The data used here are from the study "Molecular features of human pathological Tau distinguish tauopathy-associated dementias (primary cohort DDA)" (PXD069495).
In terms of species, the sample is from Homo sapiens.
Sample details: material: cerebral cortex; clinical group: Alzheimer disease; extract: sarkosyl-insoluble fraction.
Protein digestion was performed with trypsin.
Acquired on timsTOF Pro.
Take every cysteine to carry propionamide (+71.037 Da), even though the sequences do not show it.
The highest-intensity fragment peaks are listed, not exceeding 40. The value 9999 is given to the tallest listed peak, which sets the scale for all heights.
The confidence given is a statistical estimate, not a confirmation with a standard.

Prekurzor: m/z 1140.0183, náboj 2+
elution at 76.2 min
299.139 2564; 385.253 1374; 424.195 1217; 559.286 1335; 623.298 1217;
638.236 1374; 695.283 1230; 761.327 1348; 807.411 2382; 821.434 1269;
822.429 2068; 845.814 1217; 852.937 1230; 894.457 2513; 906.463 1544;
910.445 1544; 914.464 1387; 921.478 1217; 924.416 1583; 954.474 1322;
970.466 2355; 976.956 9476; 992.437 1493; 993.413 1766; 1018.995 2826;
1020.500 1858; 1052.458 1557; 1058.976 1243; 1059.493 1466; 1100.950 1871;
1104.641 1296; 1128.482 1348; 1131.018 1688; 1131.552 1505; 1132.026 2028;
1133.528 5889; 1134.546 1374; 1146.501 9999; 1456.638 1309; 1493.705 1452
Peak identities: y8 (992.437), y10 +PG (1146.501), y12 +FY (1456.638), y17++ (976.956), b3 +YYP (424.195), b8 (970.466), b9 +Y (1133.528), y10-H2O (1128.482), a2 (299.139), p-H2O++ (1131.018)
Rank 1: YYPLGQTFYPGPGCDSLCR
Est. probability: 0.90
Modifications: only the fixed ones
Error: +1.5 ppm
Intensity explained: 44%
Taxon: Homo sapiens
Residues whose order the peaks leave open: L4-T7, P10-G11, P12-R19